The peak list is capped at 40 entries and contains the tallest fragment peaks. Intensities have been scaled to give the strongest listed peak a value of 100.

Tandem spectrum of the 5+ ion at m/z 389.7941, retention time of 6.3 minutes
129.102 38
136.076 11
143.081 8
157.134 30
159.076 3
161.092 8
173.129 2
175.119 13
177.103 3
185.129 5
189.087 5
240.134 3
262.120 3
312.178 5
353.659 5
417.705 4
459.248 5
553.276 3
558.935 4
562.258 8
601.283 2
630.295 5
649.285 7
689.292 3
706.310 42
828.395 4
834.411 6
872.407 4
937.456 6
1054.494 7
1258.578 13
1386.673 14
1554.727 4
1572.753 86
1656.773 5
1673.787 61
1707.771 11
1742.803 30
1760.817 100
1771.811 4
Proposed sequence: ALSTGEKGFGYKGSCFHR
Estimated confidence: firm, 99%
Lower-ranked matches: none in contention
Share of listed intensity explained: 86% | Bonds covered: 15 of 17 | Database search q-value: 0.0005 | Measured neutral mass: 1943.934 Da
What each peak is:
129.102 38 ?
136.076 11 Y immonium
143.081 8 ?
157.134 30 a2
159.076 3 int(TG)
161.092 8 int(ST-CO)
173.129 2 ?
175.119 13 y1
177.103 3 ?
185.129 5 b2
189.087 5 int(ST)
240.134 3 ?
262.120 3 int(GFG)
312.178 5 y2
353.659 5 y6^2
417.705 4 y7^2
459.248 5 y3
553.276 3 ?
558.935 4 ?
562.258 8 y4
601.283 2 y10^2
630.295 5 ?
649.285 7 y5
689.292 3 ?
706.310 42 y6
828.395 4 y15-H2O^2
834.411 6 y7
872.407 4 y16-NH3^2
937.456 6 y17^2
1054.494 7 y9
1258.578 13 y11
1386.673 14 y12
1554.727 4 y14-H2O
1572.753 86 y14
1656.773 5 y15-NH3
1673.787 61 y15
1707.771 11 ?
1742.803 30 y16-H2O
1760.817 100 y16
1771.811 4 ?

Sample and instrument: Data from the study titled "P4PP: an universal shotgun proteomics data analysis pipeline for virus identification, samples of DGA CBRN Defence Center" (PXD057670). The proteins underwent trypsin digestion. Data acquired on Q Exactive.